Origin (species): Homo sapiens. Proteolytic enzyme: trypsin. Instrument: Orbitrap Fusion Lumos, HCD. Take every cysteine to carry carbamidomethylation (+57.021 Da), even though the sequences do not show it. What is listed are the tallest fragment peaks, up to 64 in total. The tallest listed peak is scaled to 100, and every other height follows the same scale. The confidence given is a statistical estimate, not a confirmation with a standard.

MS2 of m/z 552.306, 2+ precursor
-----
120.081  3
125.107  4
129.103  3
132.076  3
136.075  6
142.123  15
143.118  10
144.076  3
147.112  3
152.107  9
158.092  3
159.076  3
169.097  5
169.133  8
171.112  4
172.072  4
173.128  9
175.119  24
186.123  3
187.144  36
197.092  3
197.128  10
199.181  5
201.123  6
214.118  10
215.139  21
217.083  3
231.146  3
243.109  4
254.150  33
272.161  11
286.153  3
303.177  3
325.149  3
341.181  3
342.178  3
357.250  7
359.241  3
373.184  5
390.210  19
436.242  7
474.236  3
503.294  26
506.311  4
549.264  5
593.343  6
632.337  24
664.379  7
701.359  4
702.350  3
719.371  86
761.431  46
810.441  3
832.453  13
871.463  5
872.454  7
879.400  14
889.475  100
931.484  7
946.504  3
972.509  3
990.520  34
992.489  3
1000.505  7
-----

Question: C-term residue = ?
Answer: Arginine [R].

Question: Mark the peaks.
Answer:
mz,ion
175.119,y(1) +R
303.177,y(2) +Q
390.210,y(3) +S
503.294,y(4) +I
632.337,y(5) +E
719.371,y(6) +S
832.453,y(7) +L
889.475,y(8) +G
990.520,y(9) +T
215.139,b(2) +LT
272.161,b(3) +G
158.092,y(1)-NH3
286.153,y(2)-NH3
373.184,y(3)-NH3
701.359,y(6)-H2O
871.463,y(8)-H2O
872.454,y(8)-NH3
972.509,y(9)-H2O
197.128,b(2)-H2O
254.150,b(3)-H2O
187.144,a(2)
143.118,GL-CO internal
159.076,TG internal
171.112,GL internal
173.128,LS-CO internal
201.123,LS internal
217.083,SE internal

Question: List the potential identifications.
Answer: LTGLSEISQR (prob. 0.99)

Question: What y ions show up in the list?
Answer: y1, y2, y3, y4, y5, y6, y7, y8 and y9.

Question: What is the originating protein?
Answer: Dedicator of cytokinesis protein 10 (DOCK10, Q96BY6), residues 1903 to 1912.